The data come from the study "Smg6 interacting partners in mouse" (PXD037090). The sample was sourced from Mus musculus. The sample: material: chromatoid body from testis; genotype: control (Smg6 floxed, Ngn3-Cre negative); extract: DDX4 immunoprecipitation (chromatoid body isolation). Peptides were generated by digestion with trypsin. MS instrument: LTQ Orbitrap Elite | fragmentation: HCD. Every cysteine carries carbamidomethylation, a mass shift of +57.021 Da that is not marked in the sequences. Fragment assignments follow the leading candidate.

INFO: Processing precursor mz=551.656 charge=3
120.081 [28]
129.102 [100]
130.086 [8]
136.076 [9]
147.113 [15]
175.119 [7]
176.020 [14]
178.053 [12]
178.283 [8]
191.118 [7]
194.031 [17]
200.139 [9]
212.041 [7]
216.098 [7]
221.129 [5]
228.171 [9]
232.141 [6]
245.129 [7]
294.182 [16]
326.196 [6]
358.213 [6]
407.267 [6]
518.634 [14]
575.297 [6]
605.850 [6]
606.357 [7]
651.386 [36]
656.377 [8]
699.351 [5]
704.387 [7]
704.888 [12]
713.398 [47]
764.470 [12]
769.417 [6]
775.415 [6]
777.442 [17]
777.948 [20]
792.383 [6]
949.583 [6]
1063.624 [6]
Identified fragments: 147.113 = y1 +K; 294.182 = y2 +F; 407.267 = y3 +L; 651.386 = y5 +PF; 326.196 = y5(2+); 764.470 = y6 +L; 949.583 = y8 +GK; 1063.624 = y9 +N; 605.850 = y10(2+) +F; 656.377 = y11(2+) +T; 713.398 = y12(2+) +N; 777.442 = y13(2+) +K; 518.634 = y13(3+); 228.171 = b2 +VK; 129.102 = y1-H2O; 130.086 = y1-NH3; 704.387 = y12-H2O(2+); 704.888 = y12-NH3(2+); 216.098 = NT internal; 245.129 = PF internal; 358.213 = LPF internal; 120.081 = imm F; 606.357 = y10(2+) isotope; 777.948 = y13(2+) isotope
Possible peptides:
1) VKNTFNGKLPFLFK: 0.99
Modified residues: none | Elemental formula: C81H125N19O18 | Explained intensity: 75% | Cleavages seen: 11 of 13 | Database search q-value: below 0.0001 | Observed mass: 1651.946 Da | Residues whose order the peaks leave open: G7-K8, P10-F11